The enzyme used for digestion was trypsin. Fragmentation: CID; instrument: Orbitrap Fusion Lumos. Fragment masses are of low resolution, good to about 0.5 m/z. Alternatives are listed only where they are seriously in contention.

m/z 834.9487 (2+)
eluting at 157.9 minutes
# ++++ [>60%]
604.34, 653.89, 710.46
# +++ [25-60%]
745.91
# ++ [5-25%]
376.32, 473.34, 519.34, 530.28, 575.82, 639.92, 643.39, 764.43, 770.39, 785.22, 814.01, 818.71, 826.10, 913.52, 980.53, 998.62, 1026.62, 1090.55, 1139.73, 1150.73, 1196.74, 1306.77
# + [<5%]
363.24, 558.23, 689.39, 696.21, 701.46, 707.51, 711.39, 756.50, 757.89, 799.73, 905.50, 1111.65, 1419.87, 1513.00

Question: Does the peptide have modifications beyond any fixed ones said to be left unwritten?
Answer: Yes. Modification entry: a TMT 6/10/11-plex tag on the N-terminus and carbamidomethylation on C14.

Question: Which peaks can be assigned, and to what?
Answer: 653.89 is b11^2; 710.46 is b12^2; 604.34 is b10^2; 745.91 is b13^2; 826.10 is prec-18^2; 1306.77 is b11; 1150.73 is b9; 575.82 is b9^2; 764.43 is b5; 519.34 is y5; 980.53 is b7; 689.39 is y7; 905.50 is y9; 1419.87 is b12; 363.24 is y3

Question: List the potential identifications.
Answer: {"(+229.16)-VNHALSEGLGVIAC(+57.02)": 0.99}

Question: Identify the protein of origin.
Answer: Triosephosphate isomerase (Tpi1, P48500), residues 114 to 127 (other genes whose proteins hold it: 3).

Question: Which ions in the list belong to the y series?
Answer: y3, y5, y7 and y9.

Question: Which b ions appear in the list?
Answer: b5, b7, b9, b10, b11, b12 and b13.